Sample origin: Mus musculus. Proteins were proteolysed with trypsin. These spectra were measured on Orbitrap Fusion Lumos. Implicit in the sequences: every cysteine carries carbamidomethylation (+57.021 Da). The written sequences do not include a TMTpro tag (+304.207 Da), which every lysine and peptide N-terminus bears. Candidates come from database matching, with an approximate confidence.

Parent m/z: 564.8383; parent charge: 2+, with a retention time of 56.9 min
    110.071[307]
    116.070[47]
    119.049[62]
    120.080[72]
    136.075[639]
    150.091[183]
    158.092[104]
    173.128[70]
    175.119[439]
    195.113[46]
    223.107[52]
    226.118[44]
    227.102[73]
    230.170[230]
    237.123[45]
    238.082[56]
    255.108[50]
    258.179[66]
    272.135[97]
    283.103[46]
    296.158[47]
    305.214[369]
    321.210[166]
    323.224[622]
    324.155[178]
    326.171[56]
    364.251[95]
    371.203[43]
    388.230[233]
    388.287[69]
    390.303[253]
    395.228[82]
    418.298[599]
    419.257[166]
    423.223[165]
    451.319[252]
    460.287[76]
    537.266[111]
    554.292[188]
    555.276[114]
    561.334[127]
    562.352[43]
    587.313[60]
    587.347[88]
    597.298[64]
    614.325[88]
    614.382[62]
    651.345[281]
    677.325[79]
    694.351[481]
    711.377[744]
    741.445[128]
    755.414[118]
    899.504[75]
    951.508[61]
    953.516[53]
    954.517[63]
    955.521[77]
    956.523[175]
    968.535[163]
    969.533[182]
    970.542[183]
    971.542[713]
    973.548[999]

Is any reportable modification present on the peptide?
Modifications to report: none.

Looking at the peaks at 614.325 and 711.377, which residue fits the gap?
They sit 97.052 apart, and that matches proline (P) (residue mass 97.053).

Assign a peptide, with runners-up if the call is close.
LPPEVNR (90%)

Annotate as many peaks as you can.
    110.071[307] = ?
    116.070[47] = ?
    119.049[62] = ?
    120.080[72] = ?
    136.075[639] = ?
    150.091[183] = ?
    158.092[104] = y1-NH3
    173.128[70] = ?
    175.119[439] = y1
    195.113[46] = ?
    223.107[52] = ?
    226.118[44] = ?
    227.102[73] = ?
    230.170[230] = ?
    237.123[45] = ?
    238.082[56] = ?
    255.108[50] = ?
    258.179[66] = ?
    272.135[97] = y2-NH3
    283.103[46] = ?
    296.158[47] = ?
    305.214[369] = intact tag
    321.210[166] = ?
    323.224[622] = ?
    324.155[178] = int PPE
    326.171[56] = int PEV
    364.251[95] = ?
    371.203[43] = y3-NH3
    388.230[233] = y3
    388.287[69] = ?
    390.303[253] = a1
    395.228[82] = ?
    418.298[599] = b1
    419.257[166] = ?
    423.223[165] = int PPEV
    451.319[252] = ?
    460.287[76] = ?
    537.266[111] = int PPEVN
    554.292[188] = ?
    555.276[114] = ?
    561.334[127] = ?
    562.352[43] = ?
    587.313[60] = ?
    587.347[88] = ?
    597.298[64] = y5-NH3
    614.325[88] = y5
    614.382[62] = ?
    651.345[281] = ?
    677.325[79] = ?
    694.351[481] = y6-NH3
    711.377[744] = y6
    741.445[128] = b4
    755.414[118] = ?
    899.504[75] = ?
    951.508[61] = ?
    953.516[53] = ?
    954.517[63] = ?
    955.521[77] = ?
    956.523[175] = ?
    968.535[163] = ?
    969.533[182] = ?
    970.542[183] = ?
    971.542[713] = ?
    973.548[999] = ?